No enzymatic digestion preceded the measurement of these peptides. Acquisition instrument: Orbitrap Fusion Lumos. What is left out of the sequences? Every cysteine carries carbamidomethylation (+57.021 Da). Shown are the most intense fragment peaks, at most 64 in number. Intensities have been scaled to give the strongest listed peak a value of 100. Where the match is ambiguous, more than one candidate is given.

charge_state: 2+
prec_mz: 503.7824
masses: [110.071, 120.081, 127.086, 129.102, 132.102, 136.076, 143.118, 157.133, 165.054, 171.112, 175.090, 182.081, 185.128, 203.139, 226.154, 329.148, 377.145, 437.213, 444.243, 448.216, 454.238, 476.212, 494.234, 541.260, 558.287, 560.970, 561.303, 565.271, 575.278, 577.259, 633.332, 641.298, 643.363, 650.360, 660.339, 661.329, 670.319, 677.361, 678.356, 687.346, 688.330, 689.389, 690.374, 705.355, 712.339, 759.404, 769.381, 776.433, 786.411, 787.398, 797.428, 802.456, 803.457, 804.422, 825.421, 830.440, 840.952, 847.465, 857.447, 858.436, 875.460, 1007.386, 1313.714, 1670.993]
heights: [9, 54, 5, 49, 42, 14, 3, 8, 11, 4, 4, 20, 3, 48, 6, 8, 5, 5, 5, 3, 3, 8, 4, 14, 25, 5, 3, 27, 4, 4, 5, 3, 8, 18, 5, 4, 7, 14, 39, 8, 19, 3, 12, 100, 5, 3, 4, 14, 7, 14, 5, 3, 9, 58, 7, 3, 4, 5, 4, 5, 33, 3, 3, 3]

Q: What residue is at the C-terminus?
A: Leucine or isoleucine (L/I)

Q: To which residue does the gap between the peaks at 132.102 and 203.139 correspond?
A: The two peaks differ by 71.037; this matches alanine (A), residue mass 71.037.

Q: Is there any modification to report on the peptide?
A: No, there is none to report.

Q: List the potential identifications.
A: KTVDNFVAL 0.99

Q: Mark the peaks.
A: y1 = 132.10, y2 = 203.14, b4 = 444.24, b5 = 558.29, b6 = 705.36, b7 = 804.42, b8 = 875.46, y2-H2O = 185.13, y6-H2O = 660.34, y7-H2O = 759.40, b5-NH3 = 541.26, b6-H2O = 687.35, b6-NH3 = 688.33, b7-H2O = 786.41, b7-NH3 = 787.40, b8-H2O = 857.45, b8-NH3 = 858.44, a6 = 677.36, a7 = 776.43, a8 = 847.47, internal VA-CO = 143.12, internal VA = 171.11, internal DNF = 377.15, internal VDNF = 476.21, immonium F = 120.08